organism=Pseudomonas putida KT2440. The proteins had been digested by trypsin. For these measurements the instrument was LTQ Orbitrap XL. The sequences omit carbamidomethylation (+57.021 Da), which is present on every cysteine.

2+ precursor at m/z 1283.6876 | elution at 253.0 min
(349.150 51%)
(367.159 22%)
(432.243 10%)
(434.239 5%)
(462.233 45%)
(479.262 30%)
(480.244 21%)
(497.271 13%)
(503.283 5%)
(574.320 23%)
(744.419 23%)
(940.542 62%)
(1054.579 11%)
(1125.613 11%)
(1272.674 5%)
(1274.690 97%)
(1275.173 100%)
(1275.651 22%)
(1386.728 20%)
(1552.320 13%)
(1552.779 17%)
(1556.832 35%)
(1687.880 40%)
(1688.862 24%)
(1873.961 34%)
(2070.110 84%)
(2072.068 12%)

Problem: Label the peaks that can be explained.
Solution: 432.243: y4+, 503.283: y5+ +A, 574.320: y6+ +A, 744.419: y8+ +GL, 940.542: y10+ +PV, 1054.579: y11+ +N, 1125.613: y12+ +A, 1272.674: y13+ +F, 1386.728: y14+ +N, 1556.832: y16+ +GL, 1687.880: y17+ +M, 1873.961: y19+ +SV, 2070.110: y21+ +PV, 497.271: b5+, 367.159: b4-NH3+, 479.262: b5-H2O+, 480.244: b5-NH3+, 1274.690: precursor-H2O++, 1275.173: precursor-NH3++

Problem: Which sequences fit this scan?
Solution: QPASLPVSVMGLNFANPVGLAAGLDK [0.99]

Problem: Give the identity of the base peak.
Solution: Ion: precursor-NH3++. m/z: 1275.173. Corresponds to the whole peptide after loss of ammonia.

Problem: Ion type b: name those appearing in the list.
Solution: b5.

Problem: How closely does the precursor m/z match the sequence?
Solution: m/z calculated: 1283.6885. Resulting error: -0.7 ppm.

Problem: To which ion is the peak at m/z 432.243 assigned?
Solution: Peak m/z 432.243 -> y4+: the last 4 residues (GLDK), charge 1+.